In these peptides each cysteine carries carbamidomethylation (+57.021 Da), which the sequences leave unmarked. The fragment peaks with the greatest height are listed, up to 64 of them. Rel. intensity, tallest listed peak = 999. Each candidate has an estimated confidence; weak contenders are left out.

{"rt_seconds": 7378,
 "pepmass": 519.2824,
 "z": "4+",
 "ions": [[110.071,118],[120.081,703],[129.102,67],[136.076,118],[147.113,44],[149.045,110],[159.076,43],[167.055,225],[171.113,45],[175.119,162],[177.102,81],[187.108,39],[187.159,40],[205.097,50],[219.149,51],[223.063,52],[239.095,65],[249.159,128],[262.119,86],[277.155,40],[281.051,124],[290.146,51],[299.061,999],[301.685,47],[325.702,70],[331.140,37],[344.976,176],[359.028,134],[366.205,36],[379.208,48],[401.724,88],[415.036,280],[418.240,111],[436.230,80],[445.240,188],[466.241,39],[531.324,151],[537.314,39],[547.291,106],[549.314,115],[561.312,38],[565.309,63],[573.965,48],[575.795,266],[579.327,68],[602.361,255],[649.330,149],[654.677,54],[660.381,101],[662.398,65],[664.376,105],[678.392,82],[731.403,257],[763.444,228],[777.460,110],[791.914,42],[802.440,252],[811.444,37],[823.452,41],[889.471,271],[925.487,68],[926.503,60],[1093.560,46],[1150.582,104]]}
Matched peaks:
mz,ion
175.12,y1 +R
290.15,y2 +D
418.24,y3 +K
531.32,y4 +L
602.36,y5 +A
301.69,y5++
731.40,y6 +E
366.21,y6++
802.44,y7 +A
401.72,y7++
889.47,y8 +S
445.24,y8++
1093.56,y10 +GF
1150.58,y11 +G
575.80,y11++
649.33,y12++ +F
466.24,y13+++ +V
791.91,y15++ +SV
573.97,y16+++ +H
171.11,b2 +IG
579.33,b6
678.39,b7 +V
777.46,b8 +V
436.23,y8-H2O++
561.31,b6-H2O
660.38,b7-H2O
159.08,internal SA
177.10,internal FG-CO
187.11,internal SV
205.10,internal FG
262.12,internal FGG
379.21,internal GAIH
110.07,immonium H
120.08,immonium F
Hits:
  IGAIHSVVFGGFSAEALKDR, 0.99
PTMs: none | Monoisotopic mass: 2073.1007 Da | Bond coverage: 16 of 19 | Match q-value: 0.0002 | Protein: Acetyl-coenzyme A synthetase (acsA, B9L9V3) | Neutral mass: 2073.100 Da

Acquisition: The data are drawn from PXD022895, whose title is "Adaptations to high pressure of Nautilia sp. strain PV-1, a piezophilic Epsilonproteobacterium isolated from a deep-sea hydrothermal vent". Origin (species): Nautilia sp. PV-1. Sample conditions: strain: PV-1; material: cells; genome: NZ_CP026530. Proteins were digested with trypsin. MS used: Q Exactive HF.